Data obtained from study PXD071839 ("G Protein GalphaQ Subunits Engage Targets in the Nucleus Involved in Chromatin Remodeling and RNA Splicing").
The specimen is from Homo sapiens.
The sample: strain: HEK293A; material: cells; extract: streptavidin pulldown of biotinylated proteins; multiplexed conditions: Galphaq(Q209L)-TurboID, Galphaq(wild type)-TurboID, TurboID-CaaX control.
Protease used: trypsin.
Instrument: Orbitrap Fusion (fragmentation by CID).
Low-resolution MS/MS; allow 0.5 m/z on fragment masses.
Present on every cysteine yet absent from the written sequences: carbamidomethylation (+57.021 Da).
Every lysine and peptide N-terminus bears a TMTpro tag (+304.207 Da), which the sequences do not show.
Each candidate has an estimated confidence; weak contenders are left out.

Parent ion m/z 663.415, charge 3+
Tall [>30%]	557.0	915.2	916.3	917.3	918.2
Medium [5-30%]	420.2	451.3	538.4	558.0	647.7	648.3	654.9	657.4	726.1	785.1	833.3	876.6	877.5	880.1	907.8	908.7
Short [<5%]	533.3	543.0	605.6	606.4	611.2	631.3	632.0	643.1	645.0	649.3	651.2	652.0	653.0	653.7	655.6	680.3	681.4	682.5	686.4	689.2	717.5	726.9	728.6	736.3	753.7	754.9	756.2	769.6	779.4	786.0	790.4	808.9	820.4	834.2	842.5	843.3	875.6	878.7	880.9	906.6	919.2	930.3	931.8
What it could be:
- DLFKPIQSK [confident]
Intensity explained: 25% | Bond coverage: 7 of 8 | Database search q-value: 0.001 | Protein match: Phosphatidylinositol 4-phosphate 3-kinase C2 domain-containing subunit alpha (PIK3C2A, O00443) | Position in protein: 719-727 | Organism: Homo sapiens | Order not fixed by the main ion series: I6-Q7
Fragment matches: {"451.3": "y1", "538.4": "y2", "779.4": "y4", "876.6": "y5", "785.1": "y8(2+)", "420.2": "b1", "533.3": "b2", "680.3": "b3", "557.0": "b4(2+)", "726.1": "b7(2+)", "657.4": "precursor-H2O(3+)", "877.5": "y5 iso1"}